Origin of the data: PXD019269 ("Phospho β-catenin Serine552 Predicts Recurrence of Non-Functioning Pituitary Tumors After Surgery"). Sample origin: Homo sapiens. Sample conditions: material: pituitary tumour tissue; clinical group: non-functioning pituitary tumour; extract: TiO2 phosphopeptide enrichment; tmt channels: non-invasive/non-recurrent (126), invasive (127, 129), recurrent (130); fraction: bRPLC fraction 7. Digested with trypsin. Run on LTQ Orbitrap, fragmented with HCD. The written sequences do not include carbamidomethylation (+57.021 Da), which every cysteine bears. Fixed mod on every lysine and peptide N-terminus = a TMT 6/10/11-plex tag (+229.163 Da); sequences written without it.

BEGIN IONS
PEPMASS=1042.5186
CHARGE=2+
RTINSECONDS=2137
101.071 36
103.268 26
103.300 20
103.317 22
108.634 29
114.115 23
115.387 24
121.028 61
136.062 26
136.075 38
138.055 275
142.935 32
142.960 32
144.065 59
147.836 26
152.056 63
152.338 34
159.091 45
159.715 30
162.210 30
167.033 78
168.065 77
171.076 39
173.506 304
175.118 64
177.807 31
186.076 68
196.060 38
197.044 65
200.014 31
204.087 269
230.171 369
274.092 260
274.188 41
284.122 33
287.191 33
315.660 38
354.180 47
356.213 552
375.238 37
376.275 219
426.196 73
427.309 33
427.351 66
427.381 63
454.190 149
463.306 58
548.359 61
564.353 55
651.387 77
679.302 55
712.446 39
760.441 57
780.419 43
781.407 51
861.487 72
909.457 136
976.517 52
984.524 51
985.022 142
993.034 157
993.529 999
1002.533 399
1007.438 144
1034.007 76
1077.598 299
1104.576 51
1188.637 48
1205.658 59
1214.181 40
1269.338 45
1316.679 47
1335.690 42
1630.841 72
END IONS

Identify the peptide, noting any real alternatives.
GS(ph)PQAEQPSLESTSK
How sure: 0.99

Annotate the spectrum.
parent-H3PO4++ 993.529; b2-H3PO4 356.213; whole tag 230.171; y8 1077.598; y1 376.275; b2 454.190; b7 1007.438; b7-H3PO4 909.457; y4 651.387; parent-NH3++ 1034.007; a2 426.196; y13 1630.841; y9 1205.658; y2 463.306; y3 564.353; b4 679.302; b6-H3PO4 781.407; y9-NH3 1188.637; y10-H2O 1316.679; y5 780.419; Imm-Q 101.071; b1 287.191

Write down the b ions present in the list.
b1, b2, b4 and b7.